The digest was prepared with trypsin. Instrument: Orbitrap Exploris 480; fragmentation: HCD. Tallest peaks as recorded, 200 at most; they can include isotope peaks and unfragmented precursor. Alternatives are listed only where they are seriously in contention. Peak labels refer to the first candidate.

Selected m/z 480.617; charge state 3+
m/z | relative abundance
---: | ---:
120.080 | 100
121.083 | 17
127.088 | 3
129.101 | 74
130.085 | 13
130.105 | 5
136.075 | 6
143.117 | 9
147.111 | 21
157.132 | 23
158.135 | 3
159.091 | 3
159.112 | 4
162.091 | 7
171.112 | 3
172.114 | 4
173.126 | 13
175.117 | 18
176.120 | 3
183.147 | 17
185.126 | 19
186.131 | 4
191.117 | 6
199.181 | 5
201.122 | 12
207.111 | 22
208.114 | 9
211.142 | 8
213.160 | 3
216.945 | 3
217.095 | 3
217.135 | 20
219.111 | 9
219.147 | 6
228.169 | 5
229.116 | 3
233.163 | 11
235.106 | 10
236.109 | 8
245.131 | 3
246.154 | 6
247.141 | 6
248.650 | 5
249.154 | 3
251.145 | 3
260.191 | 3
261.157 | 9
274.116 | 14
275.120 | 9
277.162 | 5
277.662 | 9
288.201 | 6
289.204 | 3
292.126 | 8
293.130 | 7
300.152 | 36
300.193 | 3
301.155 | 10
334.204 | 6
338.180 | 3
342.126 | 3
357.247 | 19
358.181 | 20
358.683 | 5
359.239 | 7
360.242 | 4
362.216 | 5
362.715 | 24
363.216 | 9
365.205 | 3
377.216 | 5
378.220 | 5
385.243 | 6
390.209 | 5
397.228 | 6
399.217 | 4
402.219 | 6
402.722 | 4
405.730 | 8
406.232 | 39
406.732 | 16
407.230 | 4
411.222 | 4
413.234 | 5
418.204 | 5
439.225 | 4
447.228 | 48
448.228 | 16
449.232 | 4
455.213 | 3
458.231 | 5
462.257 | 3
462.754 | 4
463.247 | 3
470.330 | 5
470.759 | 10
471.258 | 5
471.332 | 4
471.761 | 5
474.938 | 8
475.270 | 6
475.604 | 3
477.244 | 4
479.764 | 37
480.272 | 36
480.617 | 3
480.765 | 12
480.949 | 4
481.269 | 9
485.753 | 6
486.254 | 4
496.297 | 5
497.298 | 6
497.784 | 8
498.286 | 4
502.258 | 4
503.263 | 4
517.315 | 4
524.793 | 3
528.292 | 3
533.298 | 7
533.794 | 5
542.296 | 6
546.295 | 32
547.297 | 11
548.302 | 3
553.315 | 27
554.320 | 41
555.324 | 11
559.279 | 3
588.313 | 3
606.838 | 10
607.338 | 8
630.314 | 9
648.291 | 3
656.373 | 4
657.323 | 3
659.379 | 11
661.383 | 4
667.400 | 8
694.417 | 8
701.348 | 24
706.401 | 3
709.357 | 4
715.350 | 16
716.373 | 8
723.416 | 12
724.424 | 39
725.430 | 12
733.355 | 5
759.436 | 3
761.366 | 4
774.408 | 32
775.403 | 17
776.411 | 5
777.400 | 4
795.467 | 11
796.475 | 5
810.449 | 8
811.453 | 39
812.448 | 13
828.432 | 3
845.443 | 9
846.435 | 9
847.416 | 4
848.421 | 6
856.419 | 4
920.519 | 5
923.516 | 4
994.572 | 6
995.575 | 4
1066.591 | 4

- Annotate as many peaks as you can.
  y1 = 147.111 | y2 = 260.191 | y3 = 357.247 | y4 = 470.330 | y6 = 694.417 | y7 = 795.467 | y8 = 923.516 | y8^2+ = 462.257 | y9 = 994.572 | y9^2+ = 497.784 | y10^2+ = 533.298 | y11^2+ = 606.838 | y12^2+ = 656.373 | b2 = 228.169 | b5 = 517.315 | b9^2+ = 485.753 | b10^2+ = 542.296 | y1-18 = 129.101 | y1-17 = 130.085 | y10-17^2+ = 524.793 | b2-17 = 211.142 | b9-17^2+ = 477.244 | p-17^3+ = 474.938 | p^3+ = 480.617 | int(SHL) = 338.180 | int(FAAQ) = 418.204 | int(TSHL) = 439.225 | immonium F = 120.080 | immonium F isotope = 121.083 | y1-18 isotope = 130.105 | y4 isotope = 471.332 | p-17^3+ isotope = 475.270 | p-17^3+ 2nd isotope = 475.604 | p^3+ isotope = 480.949 | b9^2+ isotope = 486.254 | y9^2+ isotope = 498.286 | y11^2+ isotope = 607.338 | y7 isotope = 796.475 | y9 isotope = 995.575

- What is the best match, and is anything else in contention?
  KVFAAQTSHLPLK [confident]

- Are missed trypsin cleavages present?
  1, on the C-terminal side of K1.

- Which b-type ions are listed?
  b2, b5, b9 and b10.